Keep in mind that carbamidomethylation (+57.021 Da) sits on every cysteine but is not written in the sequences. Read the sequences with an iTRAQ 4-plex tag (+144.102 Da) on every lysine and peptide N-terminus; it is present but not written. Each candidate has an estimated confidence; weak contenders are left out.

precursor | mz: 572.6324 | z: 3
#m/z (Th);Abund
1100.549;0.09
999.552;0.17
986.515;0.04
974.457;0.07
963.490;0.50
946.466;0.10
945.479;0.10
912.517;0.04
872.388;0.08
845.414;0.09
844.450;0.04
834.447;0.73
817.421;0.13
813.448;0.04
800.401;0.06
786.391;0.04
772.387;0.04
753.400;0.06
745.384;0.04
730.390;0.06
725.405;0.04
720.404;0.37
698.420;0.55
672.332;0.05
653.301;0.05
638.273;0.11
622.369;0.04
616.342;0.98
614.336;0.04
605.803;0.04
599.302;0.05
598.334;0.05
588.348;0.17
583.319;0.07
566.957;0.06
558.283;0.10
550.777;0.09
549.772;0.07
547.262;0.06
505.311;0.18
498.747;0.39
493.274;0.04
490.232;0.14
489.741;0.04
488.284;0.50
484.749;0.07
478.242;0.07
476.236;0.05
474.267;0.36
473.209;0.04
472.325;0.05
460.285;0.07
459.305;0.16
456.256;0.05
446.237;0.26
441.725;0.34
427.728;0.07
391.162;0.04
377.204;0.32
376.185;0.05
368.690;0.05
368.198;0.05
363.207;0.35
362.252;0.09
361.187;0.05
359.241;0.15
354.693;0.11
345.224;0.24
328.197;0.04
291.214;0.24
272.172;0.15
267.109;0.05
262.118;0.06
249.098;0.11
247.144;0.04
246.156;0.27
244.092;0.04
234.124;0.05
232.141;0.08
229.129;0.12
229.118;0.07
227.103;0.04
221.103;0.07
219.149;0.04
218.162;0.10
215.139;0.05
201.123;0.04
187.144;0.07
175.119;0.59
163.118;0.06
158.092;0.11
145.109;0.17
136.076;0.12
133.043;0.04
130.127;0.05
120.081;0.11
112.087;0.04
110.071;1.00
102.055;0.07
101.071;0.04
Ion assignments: 175.12 [y1] | 345.22 [y3] | 474.27 [y4] | 720.40 [y6] | 834.45 [y7] | 963.49 [y8] | 1100.55 [y9] | 550.78 [y9 2+] | 246.16 [b1] | 359.24 [b2] | 488.28 [b3] | 616.34 [b4] | 753.40 [b5] | 377.20 [b5 2+] | 441.73 [b6 2+] | 498.75 [b7 2+] | 158.09 [y1-NH3] | 229.13 [y2-NH3] | 328.20 [y3-NH3] | 456.26 [y4-H2O] | 817.42 [y7-NH3] | 945.48 [y8-H2O] | 946.47 [y8-NH3] | 605.80 [y10-H2O 2+] | 598.33 [b4-H2O] | 368.20 [b5-H2O 2+] | 368.69 [b5-NH3 2+] | 489.74 [b7-H2O 2+] | 490.23 [b7-NH3 2+] | 218.16 [a1] | 460.29 [a3] | 588.35 [a4] | 725.41 [a5] | 566.96 [precursor-NH3 3+] | 201.12 [int VE-CO] | 219.15 [int FV-CO] | 229.12 [int VE] | 234.12 [int NF-CO] | 244.09 [int EN] | 247.14 [int FV] | 249.10 [int HE-H2O] | 262.12 [int NF] | 267.11 [int HE] | 361.19 [int NFV] | 376.19 [int FVE] | 391.16 [int ENF] | 101.07 [imm Q] | 102.06 [imm E] | 110.07 [imm H] | 112.09 [imm R-NH3] | 120.08 [imm F] | 145.11 [intact tag]
Peptide call: TLEQHENFVEVAR (confidence 0.99)
Elemental formula: C72[13C]3H118N21[15N]O24; Error: -0.4 ppm; Share of listed intensity explained: 68%; Bond coverage: 10 of 12; Source protein: Ankyrin-1 (Ank1, Q02357); Location: 1265-1277; Protein's organism: Mus musculus; Order taken from the database: F8-V9, V11-A12

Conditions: Sample from Mus musculus. Sample conditions: material: sperm; itraq mix: Cmtm4 knockout and wild type. Cleaved with trypsin. Data were collected on Q Exactive.